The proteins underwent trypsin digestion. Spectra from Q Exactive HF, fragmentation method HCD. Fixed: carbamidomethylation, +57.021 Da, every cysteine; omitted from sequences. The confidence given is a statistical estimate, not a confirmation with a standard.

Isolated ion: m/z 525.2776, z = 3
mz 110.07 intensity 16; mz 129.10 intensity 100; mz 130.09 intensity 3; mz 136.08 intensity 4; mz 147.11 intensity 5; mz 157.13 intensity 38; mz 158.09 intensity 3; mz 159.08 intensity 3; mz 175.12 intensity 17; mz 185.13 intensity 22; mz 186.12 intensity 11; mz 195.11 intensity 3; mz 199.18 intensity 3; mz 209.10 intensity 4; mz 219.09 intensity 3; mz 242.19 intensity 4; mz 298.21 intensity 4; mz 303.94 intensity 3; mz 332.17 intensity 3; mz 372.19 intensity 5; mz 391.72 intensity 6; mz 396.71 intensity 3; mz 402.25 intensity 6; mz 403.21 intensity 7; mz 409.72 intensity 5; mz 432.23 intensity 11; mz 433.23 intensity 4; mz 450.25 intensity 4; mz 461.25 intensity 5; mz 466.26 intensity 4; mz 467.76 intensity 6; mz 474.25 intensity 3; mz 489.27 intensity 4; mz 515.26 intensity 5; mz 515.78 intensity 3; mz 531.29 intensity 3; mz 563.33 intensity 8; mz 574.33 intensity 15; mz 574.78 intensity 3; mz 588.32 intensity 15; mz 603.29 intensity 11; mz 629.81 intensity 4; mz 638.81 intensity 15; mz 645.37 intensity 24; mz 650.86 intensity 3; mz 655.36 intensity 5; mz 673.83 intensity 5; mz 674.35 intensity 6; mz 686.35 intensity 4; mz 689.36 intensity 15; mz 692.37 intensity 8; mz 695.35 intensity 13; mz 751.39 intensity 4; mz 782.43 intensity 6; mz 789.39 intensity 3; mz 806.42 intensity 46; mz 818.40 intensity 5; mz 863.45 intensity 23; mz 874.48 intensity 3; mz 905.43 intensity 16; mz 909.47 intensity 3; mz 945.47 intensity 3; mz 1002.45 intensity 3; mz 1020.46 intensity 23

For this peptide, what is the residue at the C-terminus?
Arginine (R)

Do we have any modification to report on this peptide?
No, nothing to report.

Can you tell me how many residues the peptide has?
15 amino acid residues.

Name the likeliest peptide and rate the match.
ALLAGKDSETGENIR
ID confidence: 99%

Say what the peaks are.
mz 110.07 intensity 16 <?>; mz 129.10 intensity 100 <?>; mz 130.09 intensity 3 <?>; mz 136.08 intensity 4 <?>; mz 147.11 intensity 5 <?>; mz 157.13 intensity 38 <a2>; mz 158.09 intensity 3 <y1-NH3>; mz 159.08 intensity 3 <?>; mz 175.12 intensity 17 <y1>; mz 185.13 intensity 22 <b2>; mz 186.12 intensity 11 <?>; mz 195.11 intensity 3 <?>; mz 199.18 intensity 3 <?>; mz 209.10 intensity 4 <?>; mz 219.09 intensity 3 <?>; mz 242.19 intensity 4 <?>; mz 298.21 intensity 4 <b3>; mz 303.94 intensity 3 <?>; mz 332.17 intensity 3 <?>; mz 372.19 intensity 5 <internal AGKD>; mz 391.72 intensity 6 <?>; mz 396.71 intensity 3 <?>; mz 402.25 intensity 6 <y3>; mz 403.21 intensity 7 <?>; mz 409.72 intensity 5 <?>; mz 432.23 intensity 11 <?>; mz 433.23 intensity 4 <?>; mz 450.25 intensity 4 <?>; mz 461.25 intensity 5 <?>; mz 466.26 intensity 4 <?>; mz 467.76 intensity 6 <?>; mz 474.25 intensity 3 <?>; mz 489.27 intensity 4 <?>; mz 515.26 intensity 5 <?>; mz 515.78 intensity 3 <?>; mz 531.29 intensity 3 <y4>; mz 563.33 intensity 8 <?>; mz 574.33 intensity 15 <?>; mz 574.78 intensity 3 <y10 2+>; mz 588.32 intensity 15 <y5>; mz 603.29 intensity 11 <y11 2+>; mz 629.81 intensity 4 <y12-H2O 2+>; mz 638.81 intensity 15 <y12 2+>; mz 645.37 intensity 24 <?>; mz 650.86 intensity 3 <?>; mz 655.36 intensity 5 <?>; mz 673.83 intensity 5 <?>; mz 674.35 intensity 6 <?>; mz 686.35 intensity 4 <y13-H2O 2+>; mz 689.36 intensity 15 <y6>; mz 692.37 intensity 8 <?>; mz 695.35 intensity 13 <y13 2+>; mz 751.39 intensity 4 <?>; mz 782.43 intensity 6 <?>; mz 789.39 intensity 3 <?>; mz 806.42 intensity 46 <?>; mz 818.40 intensity 5 <y7>; mz 863.45 intensity 23 <?>; mz 874.48 intensity 3 <?>; mz 905.43 intensity 16 <y8>; mz 909.47 intensity 3 <?>; mz 945.47 intensity 3 <?>; mz 1002.45 intensity 3 <y9-H2O>; mz 1020.46 intensity 23 <y9>
Apparently also in the isolation window: LKNELFQR (2+), giving 242.19 b2 | 450.25 y3 | 563.33 y4 | 692.37 y5 | 806.42 y6